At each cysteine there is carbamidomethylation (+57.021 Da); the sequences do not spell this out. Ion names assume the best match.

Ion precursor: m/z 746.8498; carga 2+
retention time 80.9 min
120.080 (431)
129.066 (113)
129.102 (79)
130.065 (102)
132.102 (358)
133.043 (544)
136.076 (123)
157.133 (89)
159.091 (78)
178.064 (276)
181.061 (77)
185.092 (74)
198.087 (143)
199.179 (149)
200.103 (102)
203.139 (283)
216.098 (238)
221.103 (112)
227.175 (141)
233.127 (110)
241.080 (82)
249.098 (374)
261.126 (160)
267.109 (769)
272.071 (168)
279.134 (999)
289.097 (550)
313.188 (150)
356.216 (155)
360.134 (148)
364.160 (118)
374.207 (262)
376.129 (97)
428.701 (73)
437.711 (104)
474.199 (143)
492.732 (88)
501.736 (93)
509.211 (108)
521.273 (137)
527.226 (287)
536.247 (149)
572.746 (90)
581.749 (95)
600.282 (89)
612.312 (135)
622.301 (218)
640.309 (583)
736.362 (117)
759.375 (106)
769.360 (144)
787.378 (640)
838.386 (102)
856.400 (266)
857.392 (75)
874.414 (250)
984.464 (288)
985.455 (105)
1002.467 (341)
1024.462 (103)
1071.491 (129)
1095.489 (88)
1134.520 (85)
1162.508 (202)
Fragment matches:
- imm F, 120.080
- y1, 132.102
- imm C(cam), 133.043
- imm Y, 136.076
- internal SQ-H2O, 198.087
- internal QA, 200.103
- y2, 203.139
- internal SQ, 216.098
- internal PY-CO, 233.127
- b2-H2O, 249.098
- internal PY, 261.126
- b2, 267.109
- internal QC, 289.097
- y3-H2O, 313.188
- internal CQA, 360.134
- b3, 364.160
- internal PYL, 374.207
- internal SQC, 376.129
- b7-H2O++, 428.701
- b7++, 437.711
- y4-NH3, 474.199
- b8-H2O++, 492.732
- b8++, 501.736
- b4-H2O, 509.211
- internal PYLF, 521.273
- b4, 527.226
- b9-H2O++, 572.746
- b9++, 581.749
- a5, 612.312
- b5-H2O, 622.301
- b5, 640.309
- internal PYLFSQ, 736.362
- b6-H2O, 769.360
- b6, 787.378
- b7-H2O, 856.400
- b7, 874.414
- b8-H2O, 984.464
- b8, 1002.467
- b9, 1162.508
Assignment: EHPYLFSQCQAI - firm, 99%
Monoisotopic mass: 1491.6816 Da | Cleavages seen: 10 of 11 | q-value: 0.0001 | Organism: Homo sapiens | Specificity: one end was not made by the enzyme | Residues whose order the peaks leave open: E1-H2

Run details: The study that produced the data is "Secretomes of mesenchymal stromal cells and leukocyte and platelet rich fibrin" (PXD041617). The biological material was derived from Homo sapiens. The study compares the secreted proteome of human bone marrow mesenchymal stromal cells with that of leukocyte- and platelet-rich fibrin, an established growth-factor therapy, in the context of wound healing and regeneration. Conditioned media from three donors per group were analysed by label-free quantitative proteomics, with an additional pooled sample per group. Conditions of this sample: material: L-PRF conditioned medium; extract: conditioned medium, 3 kDa ultrafiltration. Cleaved with trypsin. Fragmentation by HCD; spectra measured on LTQ Orbitrap Elite.